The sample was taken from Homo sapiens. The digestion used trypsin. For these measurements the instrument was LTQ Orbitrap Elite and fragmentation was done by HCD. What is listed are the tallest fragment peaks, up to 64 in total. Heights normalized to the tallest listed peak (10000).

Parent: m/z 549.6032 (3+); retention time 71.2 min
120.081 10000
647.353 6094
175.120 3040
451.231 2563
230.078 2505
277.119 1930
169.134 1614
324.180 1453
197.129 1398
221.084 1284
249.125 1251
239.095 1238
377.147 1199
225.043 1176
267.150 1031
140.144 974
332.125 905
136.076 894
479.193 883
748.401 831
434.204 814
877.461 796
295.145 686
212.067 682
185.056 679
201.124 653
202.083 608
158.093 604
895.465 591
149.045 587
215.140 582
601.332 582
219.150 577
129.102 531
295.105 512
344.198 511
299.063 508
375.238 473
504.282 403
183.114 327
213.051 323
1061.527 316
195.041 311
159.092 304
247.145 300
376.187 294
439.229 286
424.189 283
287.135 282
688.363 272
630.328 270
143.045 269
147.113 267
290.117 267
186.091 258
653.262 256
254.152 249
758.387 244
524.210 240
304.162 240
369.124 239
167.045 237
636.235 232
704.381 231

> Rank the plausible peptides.
- DNFFEVFTPVFER (0.99)

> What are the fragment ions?
120.081 immonium F, 158.093 y(1)-NH3, 169.134 internal-PV-CO, 175.120 y(1), 197.129 internal-PV, 202.083 a(2), 212.067 b(2)-H2O, 213.051 b(2)-NH3, 219.150 internal-VF-CO, 230.078 b(2), 247.145 internal-VF, 249.125 internal-FT, 267.150 internal-FF-CO, 277.119 internal-FE, 287.135 y(2)-NH3, 295.145 internal-FF, 304.162 y(2), 324.180 y(5)++, 344.198 internal-PVF, 376.187 internal-FEV, 377.147 b(3), 424.189 internal-FFE, 434.204 y(3)-NH3, 439.229 y(7)-H2O++, 451.231 y(3), 630.328 y(5)-NH3, 636.235 b(5)-NH3, 647.353 y(5), 653.262 b(5), 748.401 y(6), 877.461 y(7)-H2O, 895.465 y(7)
Probable second peptide in the scan: ITGMLLEIDNSELLHMLESPESLR, charge 5, m/z 548.89; its peaks: 215.140 b(2), 375.238 y(3), 504.282 y(4), 601.332 y(5), 688.363 y(6), 1061.527 y(9)